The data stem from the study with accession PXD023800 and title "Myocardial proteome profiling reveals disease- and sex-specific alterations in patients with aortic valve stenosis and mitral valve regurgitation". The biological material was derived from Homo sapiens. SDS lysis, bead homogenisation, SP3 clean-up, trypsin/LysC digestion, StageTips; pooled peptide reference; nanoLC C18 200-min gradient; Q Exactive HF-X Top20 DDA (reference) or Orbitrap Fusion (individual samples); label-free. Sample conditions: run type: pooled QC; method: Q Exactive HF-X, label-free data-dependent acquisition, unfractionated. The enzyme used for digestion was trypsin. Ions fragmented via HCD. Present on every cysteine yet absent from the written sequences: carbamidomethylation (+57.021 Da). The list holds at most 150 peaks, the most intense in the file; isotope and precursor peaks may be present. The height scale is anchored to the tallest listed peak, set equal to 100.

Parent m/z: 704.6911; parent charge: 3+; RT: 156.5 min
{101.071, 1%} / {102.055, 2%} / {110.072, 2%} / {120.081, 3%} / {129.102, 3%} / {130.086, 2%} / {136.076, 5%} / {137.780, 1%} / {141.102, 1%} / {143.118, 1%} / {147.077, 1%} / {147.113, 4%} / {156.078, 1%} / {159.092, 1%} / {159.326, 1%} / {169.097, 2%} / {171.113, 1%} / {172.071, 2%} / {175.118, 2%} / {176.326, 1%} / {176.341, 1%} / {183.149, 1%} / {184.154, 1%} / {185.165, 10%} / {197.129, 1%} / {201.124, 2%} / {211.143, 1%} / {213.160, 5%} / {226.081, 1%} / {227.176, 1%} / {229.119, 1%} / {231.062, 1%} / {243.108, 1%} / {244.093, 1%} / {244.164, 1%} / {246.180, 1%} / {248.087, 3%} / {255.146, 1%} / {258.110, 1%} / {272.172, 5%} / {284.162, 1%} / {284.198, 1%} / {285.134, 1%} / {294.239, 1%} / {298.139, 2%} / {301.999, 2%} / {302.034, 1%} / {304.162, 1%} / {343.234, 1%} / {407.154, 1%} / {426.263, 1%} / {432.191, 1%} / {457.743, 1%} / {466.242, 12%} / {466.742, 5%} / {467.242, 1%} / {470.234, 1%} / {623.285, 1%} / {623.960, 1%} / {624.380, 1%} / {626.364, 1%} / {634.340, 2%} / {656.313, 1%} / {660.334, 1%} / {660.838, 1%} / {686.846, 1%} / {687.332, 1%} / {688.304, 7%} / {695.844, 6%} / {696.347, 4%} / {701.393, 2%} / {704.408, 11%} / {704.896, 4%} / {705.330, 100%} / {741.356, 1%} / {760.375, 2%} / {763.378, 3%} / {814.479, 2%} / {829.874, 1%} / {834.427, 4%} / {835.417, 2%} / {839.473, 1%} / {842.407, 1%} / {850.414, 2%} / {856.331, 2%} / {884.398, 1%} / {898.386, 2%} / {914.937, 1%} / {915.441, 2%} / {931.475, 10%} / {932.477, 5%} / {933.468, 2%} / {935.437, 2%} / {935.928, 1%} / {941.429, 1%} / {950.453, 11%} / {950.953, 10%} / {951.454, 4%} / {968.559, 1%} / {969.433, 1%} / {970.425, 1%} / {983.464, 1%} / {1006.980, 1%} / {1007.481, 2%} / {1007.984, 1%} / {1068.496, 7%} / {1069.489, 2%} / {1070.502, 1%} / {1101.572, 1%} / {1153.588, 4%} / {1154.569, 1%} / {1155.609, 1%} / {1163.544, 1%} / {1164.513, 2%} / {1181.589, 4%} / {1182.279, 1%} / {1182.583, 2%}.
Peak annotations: 147.113: y1+ +K, 246.180: y2+ +V, 634.340: y6+, 763.378: y7+ +E, 834.427: y8+ +A, 931.475: y9+ +P, 466.242: y9++, 1101.572: y11+ +GL, 850.414: y16++, 914.937: y17++ +E, 950.453: y18++ +A, 1006.980: y19++ +L, 213.160: b2+ +VL, 284.198: b3+ +A, 898.386: b8+, 1068.496: b10+ +IG, 1181.589: b11+ +L, 129.102: y1-H2O+, 130.086: y1-NH3+, 185.165: a2+, 1153.588: a11+, 141.102: internal PA-CO, 143.118: internal GI-CO, 169.097: internal PA, 171.113: internal GI, 183.149: internal LP-CO, 211.143: internal LP, 226.081: internal EN-H2O, 244.093: internal EN, 298.139: internal PAE, 102.055: immonium E, 136.076: immonium Y, 466.742: y9++ isotope, 467.242: y9++ 2nd isotope, 915.441: y17++ isotope, 932.477: y9+ isotope, 950.953: y18++ isotope, 951.454: y18++ 2nd isotope, 1007.481: y19++ isotope, 1007.984: y19++ 2nd isotope, 1182.583: b11+ isotope
Peptide matches: {"VLAENEYGIGLPAETAESVK with a sodium ion in place of a proton (+21.982 Da) (unlocalised)": "good, 90%"}
From protein: Titin (TTN, Q8WZ42) | Protein positions: 22952-22971 | Protein's organism: Homo sapiens